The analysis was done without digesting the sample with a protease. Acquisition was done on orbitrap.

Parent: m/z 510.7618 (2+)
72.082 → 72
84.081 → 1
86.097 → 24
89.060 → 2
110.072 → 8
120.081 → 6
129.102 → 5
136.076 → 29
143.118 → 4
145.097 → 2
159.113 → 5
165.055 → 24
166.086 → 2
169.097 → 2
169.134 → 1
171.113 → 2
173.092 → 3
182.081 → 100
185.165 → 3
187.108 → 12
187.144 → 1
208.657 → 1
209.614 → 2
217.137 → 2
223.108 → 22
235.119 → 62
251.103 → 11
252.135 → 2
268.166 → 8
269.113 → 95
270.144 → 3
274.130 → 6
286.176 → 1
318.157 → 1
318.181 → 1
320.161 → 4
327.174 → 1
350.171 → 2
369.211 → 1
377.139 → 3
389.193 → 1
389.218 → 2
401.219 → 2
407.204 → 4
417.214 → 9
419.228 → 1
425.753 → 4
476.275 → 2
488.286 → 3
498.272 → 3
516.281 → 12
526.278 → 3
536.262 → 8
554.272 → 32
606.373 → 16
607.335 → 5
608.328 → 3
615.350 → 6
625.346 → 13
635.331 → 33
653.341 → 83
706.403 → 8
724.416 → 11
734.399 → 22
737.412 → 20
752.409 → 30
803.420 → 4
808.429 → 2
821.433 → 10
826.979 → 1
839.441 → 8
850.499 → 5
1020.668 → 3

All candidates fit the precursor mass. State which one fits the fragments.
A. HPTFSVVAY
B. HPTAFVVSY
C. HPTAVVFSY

HPTAFVVSY (B). Matched b and y ions: 3 for A, 9 for B and 6 for C.

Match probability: 99%
Assignments:
72.082  Imm-V
110.072  Imm-H
120.081  Imm-F
136.076  Imm-Y
145.097  internal TA-CO
159.113  internal VS-CO
169.097  internal VS-H2O
173.092  internal TA
182.081  y1
187.108  internal VS
235.119  b2
251.103  y2-H2O
252.135  internal PTA-H2O
268.166  internal VVS-H2O
269.113  y2
270.144  internal PTA
286.176  internal VVS
318.157  b3-H2O
318.181  internal AFV
320.161  internal TAF
327.174  b6(2+)
350.171  y3-H2O
389.193  b4-H2O
407.204  b4
417.214  internal PTAF
419.228  internal TAFV
516.281  internal PTAFV
526.278  a5
536.262  b5-H2O
554.272  b5
615.350  internal PTAFVV
625.346  a6
635.331  b6-H2O
653.341  b6
724.416  a7
734.399  b7-H2O
752.409  b7
821.433  b8-H2O
839.441  b8